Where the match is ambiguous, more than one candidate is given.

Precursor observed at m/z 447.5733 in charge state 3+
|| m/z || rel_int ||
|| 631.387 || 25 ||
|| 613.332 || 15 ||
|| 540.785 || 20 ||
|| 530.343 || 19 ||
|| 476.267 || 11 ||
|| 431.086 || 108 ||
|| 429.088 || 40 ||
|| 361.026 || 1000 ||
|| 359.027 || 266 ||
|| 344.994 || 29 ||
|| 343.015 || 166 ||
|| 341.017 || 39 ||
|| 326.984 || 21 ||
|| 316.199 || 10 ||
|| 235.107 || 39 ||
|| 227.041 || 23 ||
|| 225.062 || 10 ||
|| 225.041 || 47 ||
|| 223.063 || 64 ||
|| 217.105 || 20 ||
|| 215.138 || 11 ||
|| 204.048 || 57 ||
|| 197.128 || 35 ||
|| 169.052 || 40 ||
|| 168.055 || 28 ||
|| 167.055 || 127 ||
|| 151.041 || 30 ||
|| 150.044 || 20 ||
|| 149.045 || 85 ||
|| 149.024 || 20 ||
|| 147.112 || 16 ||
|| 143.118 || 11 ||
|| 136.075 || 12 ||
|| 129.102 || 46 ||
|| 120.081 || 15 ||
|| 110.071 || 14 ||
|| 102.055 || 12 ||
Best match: ELEEKVSELHK
ID confidence: 0.60
Precursor neutral mass: 1339.698 Da
Marked peaks:
| m/z | ion |
|---|---|
| 129.102 | y1-H2O |
| 540.785 | y9-H2O++ |
| 147.112 | y1 |
| 613.332 | y5 |
| 110.071 | immonium H |
| 102.055 | a1 |
| 476.267 | y8-H2O++ |
| 215.138 | a2 |

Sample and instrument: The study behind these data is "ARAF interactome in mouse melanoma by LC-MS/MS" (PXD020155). Organism of origin: Mus musculus. The study asks which proteins bind ARAF in NRAS-mutated mouse melanoma cells. Endogenous ARAF was immunoprecipitated from ARAF-only cells (BRAF and CRAF double knockout, 5 replicates) and from control cells with shRNA knockdown of ARAF (4 replicates). The immune complexes were compared by label-free quantitative LC-MS/MS. Recorded for this sample: strain: NRAS-mutated mouse melanoma cells; material: cultured melanoma cells; medium: HAM F-12 with 10% fetal bovine serum; extract: anti-ARAF immunoprecipitation, on-bead tryptic digest. The sample was digested using trypsin. Acquisition: HCD on Q Exactive HF-X.